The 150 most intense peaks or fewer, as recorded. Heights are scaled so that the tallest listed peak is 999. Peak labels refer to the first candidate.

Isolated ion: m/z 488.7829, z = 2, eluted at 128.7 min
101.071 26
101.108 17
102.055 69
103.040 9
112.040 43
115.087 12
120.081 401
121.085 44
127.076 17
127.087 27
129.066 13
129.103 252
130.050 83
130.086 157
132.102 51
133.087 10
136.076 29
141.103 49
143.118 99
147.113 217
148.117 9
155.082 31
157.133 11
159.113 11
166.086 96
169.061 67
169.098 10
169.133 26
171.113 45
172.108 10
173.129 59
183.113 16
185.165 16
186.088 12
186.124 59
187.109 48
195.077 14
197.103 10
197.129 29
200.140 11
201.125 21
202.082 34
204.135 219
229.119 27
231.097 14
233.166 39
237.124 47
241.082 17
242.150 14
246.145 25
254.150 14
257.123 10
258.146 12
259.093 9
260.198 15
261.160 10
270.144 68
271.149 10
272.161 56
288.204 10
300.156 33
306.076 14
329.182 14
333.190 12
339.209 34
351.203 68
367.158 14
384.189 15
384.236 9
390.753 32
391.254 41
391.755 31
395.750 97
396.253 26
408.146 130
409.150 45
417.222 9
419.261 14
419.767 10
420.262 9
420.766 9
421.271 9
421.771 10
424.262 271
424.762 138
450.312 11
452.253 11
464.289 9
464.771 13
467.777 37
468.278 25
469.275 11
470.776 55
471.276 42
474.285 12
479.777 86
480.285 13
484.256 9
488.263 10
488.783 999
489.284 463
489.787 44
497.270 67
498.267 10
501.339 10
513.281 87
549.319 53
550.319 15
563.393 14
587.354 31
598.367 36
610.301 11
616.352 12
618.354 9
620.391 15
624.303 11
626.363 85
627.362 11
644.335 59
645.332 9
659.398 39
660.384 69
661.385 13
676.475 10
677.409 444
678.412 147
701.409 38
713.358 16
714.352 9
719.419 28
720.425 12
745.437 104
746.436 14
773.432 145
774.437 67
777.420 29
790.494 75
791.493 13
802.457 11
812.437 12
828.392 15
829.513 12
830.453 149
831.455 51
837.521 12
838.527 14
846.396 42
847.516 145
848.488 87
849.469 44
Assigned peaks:
  101.11 imm(K)
  102.06 a1
  120.08 imm(F)
  121.09 imm(F) isotope
  129.10 y1-H2O
  130.05 b1
  130.09 y1-NH3
  143.12 internal-GL-CO
  147.11 y1
  148.12 y1 isotope
  169.06 b2-H2O
  171.11 internal-GL
  186.12 y2-H2O
  187.11 y2-NH3
  204.14 y2
  233.17 internal-LF-CO
  261.16 internal-LF
  272.16 a3
  300.16 b3
  333.19 y3-H2O
  339.21 y6^2+
  351.20 y3
  384.24 internal-GLGR
  395.75 y7^2+
  396.25 y7^2+ isotope
  424.26 y8^2+
  424.76 y8^2+ isotope
  464.29 y4
  474.29 internal-GRLF
  479.78 p-H2O^2+
  488.78 p^2+
  489.28 p^2+ isotope
  489.79 p^2+ 2nd isotope
  513.28 b5
  598.37 a6
  620.39 y5
  626.36 b6
  627.36 b6 isotope
  660.38 y6-NH3
  661.39 y6-NH3 isotope
  677.41 y6
  678.41 y6 isotope
  745.44 a7
  746.44 a7 isotope
  773.43 b7
  774.44 b7 isotope
  790.49 y7
  791.49 y7 isotope
  802.46 a8
  812.44 b8-H2O
  830.45 b8
  831.46 b8 isotope
  847.52 y8
Peptide call: [+42.0106]-SGLGRLFGK - almost certain
Monoisotopic mass: 975.5502 Da | Error: +1.1 ppm | Backbone bonds with an ion: 8 of 8 | Protein match: Charged multivesicular body protein 4a (CHMP4A, Q9BY43) | Position in protein: 2-10 | Neutral mass: 975.551 Da | Order not shown by the fragments: none

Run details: The sample was sourced from Homo sapiens. Experimental condition: method: Q Exactive, LC-MS/MS. enzyme=trypsin. Precursor fragmentation: HCD.